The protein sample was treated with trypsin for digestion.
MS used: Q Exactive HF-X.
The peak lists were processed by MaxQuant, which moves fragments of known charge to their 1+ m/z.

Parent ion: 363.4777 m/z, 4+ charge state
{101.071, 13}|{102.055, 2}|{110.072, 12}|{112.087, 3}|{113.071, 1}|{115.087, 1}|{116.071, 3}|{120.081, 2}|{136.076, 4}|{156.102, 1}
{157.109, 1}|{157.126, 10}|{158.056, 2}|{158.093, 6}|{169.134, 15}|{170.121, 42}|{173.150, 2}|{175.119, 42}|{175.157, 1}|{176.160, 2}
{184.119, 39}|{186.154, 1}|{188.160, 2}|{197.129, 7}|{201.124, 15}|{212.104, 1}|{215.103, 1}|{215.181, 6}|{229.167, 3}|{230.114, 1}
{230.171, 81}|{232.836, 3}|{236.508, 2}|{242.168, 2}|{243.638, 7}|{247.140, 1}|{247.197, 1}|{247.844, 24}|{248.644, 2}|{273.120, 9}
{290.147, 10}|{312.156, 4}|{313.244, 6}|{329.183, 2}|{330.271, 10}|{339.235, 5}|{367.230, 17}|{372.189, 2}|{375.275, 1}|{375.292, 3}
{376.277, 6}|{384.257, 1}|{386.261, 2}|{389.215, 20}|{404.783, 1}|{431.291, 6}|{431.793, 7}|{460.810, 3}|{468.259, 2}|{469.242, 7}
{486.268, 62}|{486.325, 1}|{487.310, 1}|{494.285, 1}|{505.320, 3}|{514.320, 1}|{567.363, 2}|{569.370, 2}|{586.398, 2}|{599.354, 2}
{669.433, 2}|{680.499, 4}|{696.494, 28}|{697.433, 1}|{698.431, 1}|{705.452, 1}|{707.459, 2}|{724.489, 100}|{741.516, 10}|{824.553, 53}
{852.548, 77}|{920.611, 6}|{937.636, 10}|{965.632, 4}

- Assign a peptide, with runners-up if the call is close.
  [+229.1629]-HK[+229.1629]QLPVDR
ID confidence: 99%

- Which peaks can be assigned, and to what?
  b2 = 724.489 | intact tag = 230.171 | b3 = 852.548 | y4 = 486.268 | a3 = 824.553 | y1 = 175.119 | b1(2+) = 184.119 | a2 = 696.494 | y3 = 389.215 | b1 = 367.230 | int. PV-28 = 169.134 | imm(Q) = 101.071 | imm(H) = 110.072 | y2 = 290.147 | a4 = 937.636 | y2-17 = 273.120 | y4-17 = 469.242 | int. PV = 197.129 | y4(2+) = 243.638 | y1-17 = 158.093 | a1 = 339.235 | b4 = 965.632 | int. PVD = 312.156 | imm(R-17) = 112.087 | y5 = 599.354 | b2-17 = 707.459 | y4-18 = 468.259 | y3-17 = 372.189 | b2(3+) = 242.168 | int. VD = 215.103 | int. K[+229.1629]Q = 486.325 | y1-18 = 157.109

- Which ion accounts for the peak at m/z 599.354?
  The identity of the m/z 599.354 peak is y5: the last 5 residues (LPVDR), charge 1+.

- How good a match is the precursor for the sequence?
  The mass error is -0.3 ppm, as the calculated m/z is 363.4778.